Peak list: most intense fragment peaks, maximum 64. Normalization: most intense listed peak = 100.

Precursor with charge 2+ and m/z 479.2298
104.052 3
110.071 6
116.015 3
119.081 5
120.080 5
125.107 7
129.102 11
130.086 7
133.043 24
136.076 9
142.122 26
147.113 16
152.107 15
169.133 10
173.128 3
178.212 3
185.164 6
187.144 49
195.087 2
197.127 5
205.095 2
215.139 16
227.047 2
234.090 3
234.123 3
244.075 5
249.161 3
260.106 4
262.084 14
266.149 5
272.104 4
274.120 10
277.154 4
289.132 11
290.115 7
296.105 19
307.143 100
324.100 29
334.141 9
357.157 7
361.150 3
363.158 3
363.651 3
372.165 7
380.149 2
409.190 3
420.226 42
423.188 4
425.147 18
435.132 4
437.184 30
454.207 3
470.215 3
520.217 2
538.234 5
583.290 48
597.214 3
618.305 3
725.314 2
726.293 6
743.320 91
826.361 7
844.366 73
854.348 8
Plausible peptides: {"LTC[Carbamidomethyl]YIC[Carbamidomethyl]K": "45%", "LTC[Carbamidomethyl]YLC[Carbamidomethyl]K": "45%", "ITC[Carbamidomethyl]YIC[Carbamidomethyl]K": "5%"}
Mass alone cannot separate the I and L versions.
Precursor neutral mass: 956.445 Da
Peak assignments (top candidate):
- 129.102: y1-H2O+
- 130.086: y1-NH3+
- 133.043: imm C(cam)
- 136.076: imm Y
- 147.113: y1+
- 187.144: a2+
- 197.127: b2-H2O+
- 215.139: b2+
- 234.090: int TC[Carbamidomethyl]-CO
- 244.075: int TC[Carbamidomethyl]-H2O
- 249.161: int YI-CO
- 262.084: int TC[Carbamidomethyl]
- 274.120: int IC[Carbamidomethyl]
- 277.154: int YI
- 289.132: y2-H2O+
- 290.115: y2-NH3+
- 296.105: int C[Carbamidomethyl]Y-CO
- 307.143: y2+
- 324.100: int C[Carbamidomethyl]Y
- 357.157: b3-H2O+
- 363.651: y5-NH3++
- 372.165: y5++
- 420.226: y3+
- 425.147: int TC[Carbamidomethyl]Y
- 437.184: int C[Carbamidomethyl]YI
- 520.217: b4-H2O+
- 538.234: b4+
- 583.290: y4+
- 597.214: int C[Carbamidomethyl]YIC[Carbamidomethyl]
- 726.293: y5-NH3+
- 743.320: y5+
- 826.361: y6-H2O+
- 844.366: y6+

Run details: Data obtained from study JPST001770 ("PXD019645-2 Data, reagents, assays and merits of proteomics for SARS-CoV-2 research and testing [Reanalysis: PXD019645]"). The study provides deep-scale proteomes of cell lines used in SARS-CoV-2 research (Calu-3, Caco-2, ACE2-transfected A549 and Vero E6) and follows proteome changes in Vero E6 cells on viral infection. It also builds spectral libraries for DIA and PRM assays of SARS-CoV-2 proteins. The protease used was trypsin. Instrument: Orbitrap Fusion Lumos.